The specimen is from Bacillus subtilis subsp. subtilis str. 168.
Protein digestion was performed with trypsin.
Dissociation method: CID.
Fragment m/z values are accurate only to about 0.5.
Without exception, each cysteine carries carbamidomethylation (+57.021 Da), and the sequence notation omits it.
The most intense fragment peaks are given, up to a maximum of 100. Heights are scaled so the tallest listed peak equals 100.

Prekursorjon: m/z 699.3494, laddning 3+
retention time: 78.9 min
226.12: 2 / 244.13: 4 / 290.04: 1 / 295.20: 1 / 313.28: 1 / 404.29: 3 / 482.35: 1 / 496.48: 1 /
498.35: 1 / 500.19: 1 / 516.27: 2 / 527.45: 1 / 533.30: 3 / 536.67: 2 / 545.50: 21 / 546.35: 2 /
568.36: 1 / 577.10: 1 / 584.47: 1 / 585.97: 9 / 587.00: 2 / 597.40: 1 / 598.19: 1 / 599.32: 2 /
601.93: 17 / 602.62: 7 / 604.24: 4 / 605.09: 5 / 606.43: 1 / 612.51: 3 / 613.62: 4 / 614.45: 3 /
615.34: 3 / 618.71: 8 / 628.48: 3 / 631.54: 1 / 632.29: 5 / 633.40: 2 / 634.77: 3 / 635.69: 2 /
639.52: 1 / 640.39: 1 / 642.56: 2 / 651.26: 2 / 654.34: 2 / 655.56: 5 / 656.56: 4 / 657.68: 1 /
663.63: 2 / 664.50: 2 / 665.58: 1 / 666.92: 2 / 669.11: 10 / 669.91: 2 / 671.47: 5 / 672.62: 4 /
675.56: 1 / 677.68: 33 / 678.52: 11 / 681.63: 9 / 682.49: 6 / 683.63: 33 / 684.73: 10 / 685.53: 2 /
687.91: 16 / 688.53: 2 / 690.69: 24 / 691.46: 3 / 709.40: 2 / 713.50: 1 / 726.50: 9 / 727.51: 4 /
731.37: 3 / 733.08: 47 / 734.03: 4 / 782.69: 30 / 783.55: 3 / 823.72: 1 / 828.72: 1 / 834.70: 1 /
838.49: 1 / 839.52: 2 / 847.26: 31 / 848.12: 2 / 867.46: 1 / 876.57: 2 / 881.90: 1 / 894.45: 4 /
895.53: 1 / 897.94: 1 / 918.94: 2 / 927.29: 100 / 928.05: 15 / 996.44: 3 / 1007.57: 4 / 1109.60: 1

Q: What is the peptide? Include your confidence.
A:
* DQCEVVYLPRTEGISTTK (high)

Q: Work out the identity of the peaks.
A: 927.29 y16++, 733.08 y13++, 683.63 y12++, 847.26 y15++, 782.69 y14++, 545.50 y10++, 601.93 y11++, 681.63 b11++, 632.29 b5, 894.45 b7, 1007.57 b8, 244.13 b2, 604.24 a5, 731.37 b6, 533.30 b4, 404.29 b3, 633.40 b5 M+1, 895.53 b7 M+1